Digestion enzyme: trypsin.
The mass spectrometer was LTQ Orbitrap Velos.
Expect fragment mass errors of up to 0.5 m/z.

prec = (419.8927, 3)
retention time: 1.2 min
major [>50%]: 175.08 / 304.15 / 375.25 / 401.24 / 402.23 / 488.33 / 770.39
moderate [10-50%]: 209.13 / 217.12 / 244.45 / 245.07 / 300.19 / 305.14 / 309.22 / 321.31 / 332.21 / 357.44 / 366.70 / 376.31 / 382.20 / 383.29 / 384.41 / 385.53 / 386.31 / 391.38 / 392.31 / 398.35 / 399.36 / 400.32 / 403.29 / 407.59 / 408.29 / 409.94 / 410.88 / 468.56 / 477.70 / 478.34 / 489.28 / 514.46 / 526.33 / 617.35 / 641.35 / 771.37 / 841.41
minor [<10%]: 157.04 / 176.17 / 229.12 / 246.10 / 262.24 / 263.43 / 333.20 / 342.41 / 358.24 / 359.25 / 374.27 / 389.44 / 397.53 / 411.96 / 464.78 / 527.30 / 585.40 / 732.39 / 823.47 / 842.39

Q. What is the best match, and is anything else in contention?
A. LADLLDEALER (very strong, 99%)

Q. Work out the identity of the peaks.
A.
y1+	175.08
y2+	304.15
b7+	770.39
y4+	488.33
b7++	385.53
b5+	526.33
y6++	366.70
b8+	841.41
b6+	641.35
b9++	477.70
b7+ M+1	771.37
y5++	309.22
y3++	209.13
b6++	321.31
y5+	617.35
b3+	300.19
y4+ M+1	489.28
b5+ M+1	527.30
b8+ M+1	842.39
y6+	732.39
b8-H2O+	823.47

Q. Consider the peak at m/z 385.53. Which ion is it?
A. The ion b7++ accounts for m/z 385.53: the first 7 residues (LADLLDE), charge 2+.